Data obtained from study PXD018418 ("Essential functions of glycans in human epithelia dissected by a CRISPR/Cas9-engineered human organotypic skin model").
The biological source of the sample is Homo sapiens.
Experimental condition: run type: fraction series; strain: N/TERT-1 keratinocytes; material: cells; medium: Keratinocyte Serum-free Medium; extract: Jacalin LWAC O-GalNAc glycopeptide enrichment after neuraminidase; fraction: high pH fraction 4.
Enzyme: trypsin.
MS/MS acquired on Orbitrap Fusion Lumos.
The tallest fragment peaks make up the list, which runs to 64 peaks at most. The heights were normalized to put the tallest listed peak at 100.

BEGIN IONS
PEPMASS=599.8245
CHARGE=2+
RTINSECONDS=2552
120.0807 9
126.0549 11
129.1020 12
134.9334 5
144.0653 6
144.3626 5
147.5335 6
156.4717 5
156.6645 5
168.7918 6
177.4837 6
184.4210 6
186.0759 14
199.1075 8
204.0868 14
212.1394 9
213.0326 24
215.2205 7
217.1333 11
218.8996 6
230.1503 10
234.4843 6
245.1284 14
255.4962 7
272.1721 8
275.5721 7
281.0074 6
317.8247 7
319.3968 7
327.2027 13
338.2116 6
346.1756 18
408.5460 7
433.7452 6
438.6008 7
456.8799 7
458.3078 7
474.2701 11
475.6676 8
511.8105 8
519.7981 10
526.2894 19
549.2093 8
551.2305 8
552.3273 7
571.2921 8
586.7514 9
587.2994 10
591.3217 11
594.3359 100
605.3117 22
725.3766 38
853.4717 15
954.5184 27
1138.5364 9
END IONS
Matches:
1. FPTKMPPQPR - 99%
PTMs: none
Elemental formula: C55H87N15O13S
Theoretical neutral mass: 1197.6328 Da
Matched intensity: 53%
From protein: Matrix metalloproteinase-14 (MMP14, P50281)
Species: Homo sapiens
Peptide ends: one end was not made by the enzyme
Annotation: 120.0807 -> imm F, 199.1075 -> internal PT, 212.1394 -> internal TK-H2O, 217.1333 -> a_2+, 230.1503 -> internal TK, 245.1284 -> b_2+, 272.1721 -> y_2+, 327.2027 -> internal PTK, 346.1756 -> b_3+, 474.2701 -> b_4+, 526.2894 -> y_9++, 587.2994 -> b_5-H2O+, 594.3359 -> y_5+, 605.3117 -> b_5+, 725.3766 -> y_6+, 853.4717 -> y_7+, 954.5184 -> y_8+